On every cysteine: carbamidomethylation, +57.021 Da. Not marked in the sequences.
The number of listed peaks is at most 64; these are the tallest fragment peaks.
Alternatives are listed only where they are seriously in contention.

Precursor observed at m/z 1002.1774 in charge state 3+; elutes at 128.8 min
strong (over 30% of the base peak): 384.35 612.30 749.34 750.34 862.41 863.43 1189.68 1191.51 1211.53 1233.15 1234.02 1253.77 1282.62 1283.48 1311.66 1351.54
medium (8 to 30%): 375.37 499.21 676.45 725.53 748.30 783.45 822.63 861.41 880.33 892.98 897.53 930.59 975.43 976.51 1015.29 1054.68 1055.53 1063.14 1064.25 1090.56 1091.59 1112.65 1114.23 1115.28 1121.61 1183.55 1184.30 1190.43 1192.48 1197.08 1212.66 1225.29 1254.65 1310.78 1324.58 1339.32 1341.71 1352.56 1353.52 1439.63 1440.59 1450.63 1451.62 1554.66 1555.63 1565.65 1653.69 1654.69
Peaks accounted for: y6²⁺ 375.37, y3 384.35, y4 499.21, y5 612.30, y11²⁺ 676.45, y6 749.34, y6 isotope 750.34, y13²⁺ 783.45, y21³⁺ 822.63, b8-H2O 861.41, y7 862.41, y7 isotope 863.43, y15²⁺ 897.53, y8 975.43, y8 isotope 976.51, b18²⁺ 1015.29, y18-H2O²⁺ 1054.68, y9 1090.56, y9 isotope 1091.59, a11 1183.55, y20²⁺ 1189.68, y10 1191.51, y10 isotope 1192.48, b21²⁺ 1197.08, b11 1211.53, b11 isotope 1212.66, y21²⁺ 1233.15, b22²⁺ 1253.77, y22²⁺ 1282.62, b12 1324.58, y23²⁺ 1339.32, y11 1351.54, y11 isotope 1352.56, b13 1439.63, b13 isotope 1440.59, y12 1450.63, y12 isotope 1451.62, b14 1554.66, y13 1565.65, b15 1653.69, b15 isotope 1654.69
Assignment: TLLIVSHDQGFLDDVCTDIIHLDAQR(+10.01)
Match confidence: 0.99
Monoisotopic mass: 3003.4999 Da
Precursor error: +3.5 ppm
Bonds covered: 17 of 25
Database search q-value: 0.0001
Species: Homo sapiens
Observed mass: 3003.510 Da

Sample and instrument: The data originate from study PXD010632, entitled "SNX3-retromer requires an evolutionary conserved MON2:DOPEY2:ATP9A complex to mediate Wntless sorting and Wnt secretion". The specimen is from Homo sapiens. SILAC-labelled (light/medium/heavy) RPE-1 cells lysed in NP40 buffer; GFP nanotrap immunoisolation; pooled beads eluted in LDS buffer; SDS-PAGE separation; LC-MS/MS on LTQ Orbitrap Velos. Experimental condition: strain: RPE-1; material: cell lysate; extract: GFP nanotrap immunoprecipitation; silac channels: GFP (light), GFP-SNX3 (medium), GFP-SNX12 (heavy). Proteolytic enzyme: trypsin. Fragmentation by CID; spectra measured on LTQ Orbitrap Velos. Low-resolution MS/MS; allow 0.5 m/z on fragment masses.